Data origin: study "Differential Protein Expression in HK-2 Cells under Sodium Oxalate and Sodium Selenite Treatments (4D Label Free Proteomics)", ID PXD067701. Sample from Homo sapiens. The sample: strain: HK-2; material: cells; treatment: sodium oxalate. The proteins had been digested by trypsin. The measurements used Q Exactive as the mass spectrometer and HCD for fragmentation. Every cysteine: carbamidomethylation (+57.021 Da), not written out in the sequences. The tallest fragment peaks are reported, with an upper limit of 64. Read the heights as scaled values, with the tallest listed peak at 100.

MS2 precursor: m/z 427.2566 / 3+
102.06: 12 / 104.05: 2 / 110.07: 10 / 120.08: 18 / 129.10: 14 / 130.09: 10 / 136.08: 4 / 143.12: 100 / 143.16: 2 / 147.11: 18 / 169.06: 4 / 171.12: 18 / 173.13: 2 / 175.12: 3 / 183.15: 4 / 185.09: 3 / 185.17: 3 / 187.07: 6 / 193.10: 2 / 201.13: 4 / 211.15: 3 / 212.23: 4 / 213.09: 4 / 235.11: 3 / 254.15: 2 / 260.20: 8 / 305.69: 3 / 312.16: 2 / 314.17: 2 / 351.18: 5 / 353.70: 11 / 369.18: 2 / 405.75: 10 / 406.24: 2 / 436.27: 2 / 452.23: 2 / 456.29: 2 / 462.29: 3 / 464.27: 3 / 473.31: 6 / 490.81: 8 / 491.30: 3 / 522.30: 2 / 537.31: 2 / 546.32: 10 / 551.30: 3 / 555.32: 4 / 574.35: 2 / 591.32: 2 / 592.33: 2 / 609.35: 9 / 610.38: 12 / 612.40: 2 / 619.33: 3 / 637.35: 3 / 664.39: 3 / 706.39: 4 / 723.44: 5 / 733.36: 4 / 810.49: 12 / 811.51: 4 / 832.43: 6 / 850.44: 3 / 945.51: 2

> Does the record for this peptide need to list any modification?
Modifications to report: none.

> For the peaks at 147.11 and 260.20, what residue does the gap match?
The distance between the peaks is 113.09, which fits the residue mass of leucine or isoleucine (L/I), 113.08.

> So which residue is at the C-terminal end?
Lysine [K].

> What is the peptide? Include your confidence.
GIEGLSLHNVLK - 0.99

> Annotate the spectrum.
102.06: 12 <imm. E> / 104.05: 2 <none> / 110.07: 10 <imm. H> / 120.08: 18 <none> / 129.10: 14 <y1-H2O> / 130.09: 10 <y1-NH3> / 136.08: 4 <none> / 143.12: 100 <a2> / 143.16: 2 <none> / 147.11: 18 <y1> / 169.06: 4 <internal EG-H2O> / 171.12: 18 <b2> / 173.13: 2 <internal LS-CO> / 175.12: 3 <none> / 183.15: 4 <none> / 185.09: 3 <none> / 185.17: 3 <none> / 187.07: 6 <internal EG> / 193.10: 2 <none> / 201.13: 4 <internal LS> / 211.15: 3 <none> / 212.23: 4 <none> / 213.09: 4 <none> / 235.11: 3 <none> / 254.15: 2 <none> / 260.20: 8 <y2> / 305.69: 3 <none> / 312.16: 2 <none> / 314.17: 2 <none> / 351.18: 5 <none> / 353.70: 11 <none> / 369.18: 2 <none> / 405.75: 10 <y7++> / 406.24: 2 <none> / 436.27: 2 <none> / 452.23: 2 <none> / 456.29: 2 <y4-NH3> / 462.29: 3 <y8++> / 464.27: 3 <internal LHNV> / 473.31: 6 <y4> / 490.81: 8 <y9++> / 491.30: 3 <none> / 522.30: 2 <none> / 537.31: 2 <none> / 546.32: 10 <y10-H2O++> / 551.30: 3 <none> / 555.32: 4 <y10++> / 574.35: 2 <none> / 591.32: 2 <none> / 592.33: 2 <none> / 609.35: 9 <none> / 610.38: 12 <y5> / 612.40: 2 <none> / 619.33: 3 <none> / 637.35: 3 <none> / 664.39: 3 <none> / 706.39: 4 <none> / 723.44: 5 <none> / 733.36: 4 <none> / 810.49: 12 <y7> / 811.51: 4 <none> / 832.43: 6 <none> / 850.44: 3 <none> / 945.51: 2 <none>

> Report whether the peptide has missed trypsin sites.
None.